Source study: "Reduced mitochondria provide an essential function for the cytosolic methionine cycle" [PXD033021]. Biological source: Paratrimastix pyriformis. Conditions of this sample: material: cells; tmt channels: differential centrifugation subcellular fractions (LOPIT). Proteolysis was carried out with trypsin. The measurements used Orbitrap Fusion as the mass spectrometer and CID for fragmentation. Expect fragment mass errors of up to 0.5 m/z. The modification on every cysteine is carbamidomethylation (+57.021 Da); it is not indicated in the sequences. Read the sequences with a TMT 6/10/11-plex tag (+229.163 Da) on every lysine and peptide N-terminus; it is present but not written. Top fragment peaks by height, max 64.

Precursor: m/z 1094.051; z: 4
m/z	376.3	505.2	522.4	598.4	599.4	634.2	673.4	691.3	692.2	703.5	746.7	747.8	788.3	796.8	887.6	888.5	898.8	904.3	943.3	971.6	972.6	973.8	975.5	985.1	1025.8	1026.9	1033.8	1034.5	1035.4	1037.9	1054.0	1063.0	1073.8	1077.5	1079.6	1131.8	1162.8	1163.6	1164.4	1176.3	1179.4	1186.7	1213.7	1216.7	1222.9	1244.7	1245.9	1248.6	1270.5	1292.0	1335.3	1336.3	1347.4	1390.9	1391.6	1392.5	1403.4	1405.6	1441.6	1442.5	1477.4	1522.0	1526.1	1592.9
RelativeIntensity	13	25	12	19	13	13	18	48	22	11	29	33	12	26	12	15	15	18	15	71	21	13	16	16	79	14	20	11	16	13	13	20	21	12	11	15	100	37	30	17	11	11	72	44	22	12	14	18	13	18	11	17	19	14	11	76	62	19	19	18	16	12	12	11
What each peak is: 376.3 [y1 +K], 505.2 [y2 +E], 634.2 [y3 +E], 691.3 [y4 +G], 1033.8 [y7 +QTL], 1391.6 [y23++], 1441.6 [y24++ +V], 598.4 [b4], 971.6 [b8], 1405.6 [b11 +CCN], 1025.8 [b17++], 1244.7 [b21++], 673.4 [y4-H2O], 888.5 [y6-NH3], 1162.8 [y19++ or y8], 692.2 [y4 isotope], 972.6 [b8 isotope]
Rank 1: LALACGGVCCNSVDELTPEVLGYAGLVYEQTLGEEK - 0.90
Mods: only the fixed ones
Chemical formula: C184[13C]8H308N44[15N]2O63S3
Calculated monoisotopic mass: 4372.1683 Da
Explained intensity: 35%
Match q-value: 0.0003
Protein match: T-complex protein 1 subunit zeta 2 (PAPYR_10494, A0ABQ8U8P9)
Protein's organism: Paratrimastix pyriformis
Stretches of unproven order: L1-A4, C5-V8, C9-N11, D14-T17, P18-L21, G22-E29, Q30-L32